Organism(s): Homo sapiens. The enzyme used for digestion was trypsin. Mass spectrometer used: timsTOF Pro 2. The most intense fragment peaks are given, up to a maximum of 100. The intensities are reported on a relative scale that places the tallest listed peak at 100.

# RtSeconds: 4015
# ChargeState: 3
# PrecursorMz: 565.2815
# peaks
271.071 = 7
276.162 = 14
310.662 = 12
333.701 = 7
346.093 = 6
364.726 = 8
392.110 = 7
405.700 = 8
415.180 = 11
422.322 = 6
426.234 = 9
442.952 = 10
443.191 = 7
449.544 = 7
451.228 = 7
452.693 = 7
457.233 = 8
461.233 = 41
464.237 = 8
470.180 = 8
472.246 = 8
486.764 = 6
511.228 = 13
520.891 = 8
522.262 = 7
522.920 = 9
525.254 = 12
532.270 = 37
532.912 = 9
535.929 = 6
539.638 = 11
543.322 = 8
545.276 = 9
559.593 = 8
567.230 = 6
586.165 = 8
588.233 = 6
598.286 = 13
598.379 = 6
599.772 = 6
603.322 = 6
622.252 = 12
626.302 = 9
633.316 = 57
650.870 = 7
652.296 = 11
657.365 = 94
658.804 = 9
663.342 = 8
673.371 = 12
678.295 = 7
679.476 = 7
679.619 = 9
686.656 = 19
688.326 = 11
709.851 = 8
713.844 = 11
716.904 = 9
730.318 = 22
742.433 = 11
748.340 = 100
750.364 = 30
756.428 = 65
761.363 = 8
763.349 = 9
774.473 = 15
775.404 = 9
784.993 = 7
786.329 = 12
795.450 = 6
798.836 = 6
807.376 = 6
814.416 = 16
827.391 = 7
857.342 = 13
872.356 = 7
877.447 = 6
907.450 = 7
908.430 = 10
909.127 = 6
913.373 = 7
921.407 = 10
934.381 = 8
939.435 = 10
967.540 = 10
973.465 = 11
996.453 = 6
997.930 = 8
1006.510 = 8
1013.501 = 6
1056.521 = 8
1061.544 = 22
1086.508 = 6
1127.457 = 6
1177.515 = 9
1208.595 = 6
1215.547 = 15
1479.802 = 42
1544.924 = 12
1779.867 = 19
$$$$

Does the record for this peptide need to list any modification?
Yes. The peptide carries the following: oxidation to kynurenine on W8.

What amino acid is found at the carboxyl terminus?
Lysine [K].

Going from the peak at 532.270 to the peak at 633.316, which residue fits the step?
The spacing comes out at 101.046. That corresponds to threonine (T), residue mass 101.048.

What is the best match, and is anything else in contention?
GPIKFNVW(+3.99)DTAGQEK
Probability correct: 90%
Competing matches: none close

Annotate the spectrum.
461.233 [y(4)+]; 532.270 [y(5)+]; 633.316 [y(6)+]; 748.340 [y(7)+]; 713.844 [y(12)++]; 543.322 [b(5)+]; 657.365 [b(6)+]; 756.428 [b(7)+]; 1061.544 [b(9)+]; 709.851 [b(13)++]; 730.318 [y(7)-H2O+]; 522.262 [b(9)-H2O++]

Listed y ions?
y4, y5, y6, y7 and y12.

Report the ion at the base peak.
It is y(7)+ at m/z 748.340: the last 7 residues (DTAGQEK), charge 1+.

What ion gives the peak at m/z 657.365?
m/z 657.365 corresponds to b(6)+, i.e. the first 6 residues (GPIKFN), charge 1+.